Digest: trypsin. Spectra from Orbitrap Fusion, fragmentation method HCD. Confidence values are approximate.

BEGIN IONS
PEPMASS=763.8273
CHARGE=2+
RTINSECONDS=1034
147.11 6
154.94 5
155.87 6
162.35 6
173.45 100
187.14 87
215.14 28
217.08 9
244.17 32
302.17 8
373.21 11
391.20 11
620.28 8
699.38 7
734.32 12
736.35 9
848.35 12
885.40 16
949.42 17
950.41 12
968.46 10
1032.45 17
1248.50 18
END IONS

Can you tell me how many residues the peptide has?
It contains 13 residues.

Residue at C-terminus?
Lysine, K.

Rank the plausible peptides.
TLSEM(ox)TNNNDM(ox)PK
Confidence: 0.99

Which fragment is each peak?
147.11 [y1]; 187.14 [a2]; 215.14 [b2]; 244.17 [y2]; 302.17 [b3]; 391.20 [y3]; 620.28 [y5]; 734.32 [y6]; 848.35 [y7]; 949.42 [y8]

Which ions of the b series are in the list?
b2 and b3.

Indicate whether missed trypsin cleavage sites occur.
No site was missed.

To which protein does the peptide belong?
Chaperone protein HtpG (htpG, Q8RGH4), residues 535 to 547.